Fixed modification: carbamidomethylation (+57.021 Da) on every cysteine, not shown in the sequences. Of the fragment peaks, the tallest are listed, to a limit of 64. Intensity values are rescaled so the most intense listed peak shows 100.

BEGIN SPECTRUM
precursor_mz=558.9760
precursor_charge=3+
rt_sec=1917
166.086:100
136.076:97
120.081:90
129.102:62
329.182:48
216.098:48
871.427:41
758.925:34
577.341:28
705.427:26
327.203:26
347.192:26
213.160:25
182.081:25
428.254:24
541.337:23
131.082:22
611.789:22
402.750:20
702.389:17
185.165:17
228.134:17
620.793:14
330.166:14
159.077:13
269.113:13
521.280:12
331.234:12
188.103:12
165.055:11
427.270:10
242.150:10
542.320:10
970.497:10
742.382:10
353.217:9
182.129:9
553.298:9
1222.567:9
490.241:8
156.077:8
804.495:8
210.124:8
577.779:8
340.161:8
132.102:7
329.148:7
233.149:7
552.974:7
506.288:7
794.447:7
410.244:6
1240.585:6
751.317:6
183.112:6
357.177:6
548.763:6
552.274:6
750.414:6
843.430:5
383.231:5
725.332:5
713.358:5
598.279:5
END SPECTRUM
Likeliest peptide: SAIDRAGAEVKSRTTL (confidence 99%)
Bonds covered: 8 of 15 | Order not fixed by the main ion series: D4-A8, K11-T14
What each peak is: y1 132.102 | y2 233.149 | y6 705.427 | y6(2+) 353.217 | y7 804.495 | y7(2+) 402.750 | y13(2+) 702.389 | y14(2+) 758.925 | y14(3+) 506.288 | y15(2+) 794.447 | b2 159.077 | b8 742.382 | b9 871.427 | b10 970.497 | y14-17(2+) 750.414 | a2 131.082 | a9 843.430 | precursor-18(3+) 552.974 | precursor-17(3+) 553.298 | internal AGAE 329.148 | internal GAEV 357.177 | internal AEVK 428.254

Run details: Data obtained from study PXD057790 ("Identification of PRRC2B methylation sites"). Species: Homo sapiens. Experimental condition: strain: HEK 293T; extract: chymotrypsin digest. Cleaved with chymotrypsin. Setup: Q Exactive, HCD.